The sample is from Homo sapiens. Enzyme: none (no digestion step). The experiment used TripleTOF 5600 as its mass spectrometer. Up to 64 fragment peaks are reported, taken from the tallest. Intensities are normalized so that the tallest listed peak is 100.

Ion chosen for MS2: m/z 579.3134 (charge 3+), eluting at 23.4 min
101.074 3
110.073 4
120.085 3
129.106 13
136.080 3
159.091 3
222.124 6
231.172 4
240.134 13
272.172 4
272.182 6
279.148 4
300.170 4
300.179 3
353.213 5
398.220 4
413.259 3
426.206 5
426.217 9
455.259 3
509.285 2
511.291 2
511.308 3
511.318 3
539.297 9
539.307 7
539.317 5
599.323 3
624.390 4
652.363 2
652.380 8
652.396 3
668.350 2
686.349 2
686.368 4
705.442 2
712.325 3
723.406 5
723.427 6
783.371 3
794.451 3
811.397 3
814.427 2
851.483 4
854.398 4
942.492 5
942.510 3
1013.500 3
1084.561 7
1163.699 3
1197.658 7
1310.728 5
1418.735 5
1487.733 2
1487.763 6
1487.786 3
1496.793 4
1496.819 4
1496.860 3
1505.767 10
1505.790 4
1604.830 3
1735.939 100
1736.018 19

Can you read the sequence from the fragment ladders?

From precursor m/z 579.3134 and charge 3+, the neutral mass comes to 1734.918 Da.

y series | from C-terminus | start H2O + H+ (19.018):
y2 231.172: +212.154 = tentatively L/I + V, order unknown
y4 455.259: +224.087 = tentatively H + S, order unknown
y6 686.368: +231.109 = tentatively C + K, order unknown
y7 814.427: +128.059 = Q
y? 942.492: +128.065 = tentatively Q, or A + G, order unknown
y? 1084.561: +142.069 = tentatively A + A
y? 1197.658: +113.097 = L/I
y? 1310.728: +113.070 = L/I
y? 1496.793: +186.065 = W
Beyond the last y ion, up to the whole peptide (MH+): 239.13 = residues left unassigned

Beginning at a proton (1.007), read the b ions from the N-terminus:
b? 240.134: +239.127 = residues left unassigned
b? 426.217: +186.083 = W
b? 539.297: +113.080 = L/I
b? 652.380: +113.083 = L/I
b? 723.427: +71.047 = A
b? 794.451: +71.024 = A
b? 851.483: +57.032 = G
b? 1418.735: +567.252 = residues left unassigned
b? 1505.767: +87.032 = S
b? 1604.830: +99.063 = V
Whole peptide (MH+, less water) minus the last b ion: 113.09 = L/I

The complement of y 814.427 lies 71.02 from b 851.483: A
The complement of y 455.259 lies 137.06 from b 1418.735: H

Result: [239.127 Da]WLLAAGAQ[231.109 Da]HSVL, incomplete where a mass is shown. I and L are not distinguished.

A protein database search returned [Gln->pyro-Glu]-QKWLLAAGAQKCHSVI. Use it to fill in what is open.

[Gln->pyro-Glu]-QK weighs 239.127, for the gap of 239.127.
KC weighs 231.104, for the gap of 231.109.
The peptide's calculated mass is 1734.924 Da.

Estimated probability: 0.99
Assigned peaks: 110.07: imm(H) | 159.09: imm(W) | 222.12: b(2)-H2O | 231.17: y(2) | 240.13: b(2) | 353.21: b(6)-H2O 2+ | 398.22: a(3) | 426.22: b(3) | 455.26: y(4) | 539.30: b(4) | 599.32: y(12) 2+ | 624.39: a(5) | 652.38: b(5) | 668.35: y(6)-H2O | 686.37: y(6) | 723.43: b(6) | 794.45: b(7) | 814.43: y(7) | 851.48: b(8) | 942.49: y(9) | 1013.50: y(10) | 1084.56: y(11) | 1197.66: y(12) | 1310.73: y(13) | 1418.74: b(13) | 1487.76: b(14)-H2O | 1496.79: y(14) | 1505.77: b(14) | 1604.83: b(15) | 1735.94: precursor